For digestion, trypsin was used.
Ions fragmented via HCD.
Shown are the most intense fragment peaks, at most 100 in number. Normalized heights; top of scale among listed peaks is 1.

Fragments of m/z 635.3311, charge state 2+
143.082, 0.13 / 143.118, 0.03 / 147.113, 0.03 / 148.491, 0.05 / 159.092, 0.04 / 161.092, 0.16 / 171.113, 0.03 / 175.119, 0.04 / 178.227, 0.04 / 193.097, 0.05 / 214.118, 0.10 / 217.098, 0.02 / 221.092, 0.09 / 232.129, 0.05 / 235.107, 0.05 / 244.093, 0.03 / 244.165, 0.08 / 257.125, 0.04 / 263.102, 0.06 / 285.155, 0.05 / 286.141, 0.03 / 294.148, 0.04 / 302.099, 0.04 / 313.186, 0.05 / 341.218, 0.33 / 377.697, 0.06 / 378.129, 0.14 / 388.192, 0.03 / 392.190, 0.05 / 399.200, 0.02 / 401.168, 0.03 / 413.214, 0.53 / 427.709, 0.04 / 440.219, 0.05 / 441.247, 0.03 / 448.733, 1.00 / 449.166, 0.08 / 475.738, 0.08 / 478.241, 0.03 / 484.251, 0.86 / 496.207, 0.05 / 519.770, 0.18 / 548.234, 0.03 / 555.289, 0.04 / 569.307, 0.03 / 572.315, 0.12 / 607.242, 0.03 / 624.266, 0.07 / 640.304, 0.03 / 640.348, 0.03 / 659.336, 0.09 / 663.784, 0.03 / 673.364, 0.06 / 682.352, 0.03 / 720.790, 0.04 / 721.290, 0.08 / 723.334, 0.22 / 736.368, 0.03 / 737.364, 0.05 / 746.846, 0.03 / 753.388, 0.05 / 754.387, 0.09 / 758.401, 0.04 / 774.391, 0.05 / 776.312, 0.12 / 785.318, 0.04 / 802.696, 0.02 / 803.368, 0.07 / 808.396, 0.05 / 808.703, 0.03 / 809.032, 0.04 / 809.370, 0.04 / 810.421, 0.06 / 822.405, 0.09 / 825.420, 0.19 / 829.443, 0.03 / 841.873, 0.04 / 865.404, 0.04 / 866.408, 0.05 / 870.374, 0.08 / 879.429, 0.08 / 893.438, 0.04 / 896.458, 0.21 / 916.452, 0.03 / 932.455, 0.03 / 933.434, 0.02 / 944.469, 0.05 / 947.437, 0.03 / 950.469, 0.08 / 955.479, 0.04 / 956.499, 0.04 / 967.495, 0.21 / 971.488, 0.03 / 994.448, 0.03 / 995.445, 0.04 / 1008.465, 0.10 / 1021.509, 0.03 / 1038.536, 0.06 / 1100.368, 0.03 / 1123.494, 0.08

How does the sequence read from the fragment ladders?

Precursor (2+) at m/z 635.3311: neutral mass 1268.648 Da.

b fragments, read from the N-terminus, starting with one proton (1.007):
b? 313.186: +312.179 = residues not identified by this step
b? 441.247: +128.061 = Q
b? 569.307: +128.060 = Q
b? 640.348: +71.041 = A
b? 754.387: +114.039 = N
b? 825.420: +71.033 = A
b? 896.458: +71.038 = A
b? 967.495: +71.037 = A
b? 1038.536: +71.041 = A
Remaining mass between the last b ion and MH+ - H2O: 213.11 = a gap that fits G + R, or N + V (order open)

These singly charged ions give only part of the sequence: [gap 312.179]QQANAAAA[gap 213.11].

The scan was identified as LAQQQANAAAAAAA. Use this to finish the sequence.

LAQ weighs 312.180, for the gap of 312.179.
AAA weighs 213.111, for the gap of 213.11.
The peptide's calculated mass is 1268.647 Da.

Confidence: 99%
What each peak is:
  161.092 y2+
  232.129 y3+
  313.186 b3+
  441.247 b4+
  569.307 b5+
  640.348 b6+
  754.387 b7+
  825.420 b8+
  896.458 b9+
  967.495 b10+
  1038.536 b11+
  143.082 y2-H2O+
  214.118 y3-H2O+
  285.155 y4-H2O+
  736.368 b7-H2O+
  737.364 b7-NH3+
  808.396 b8-NH3+
  879.429 b9-NH3+
  950.469 b10-NH3+
  1021.509 b11-NH3+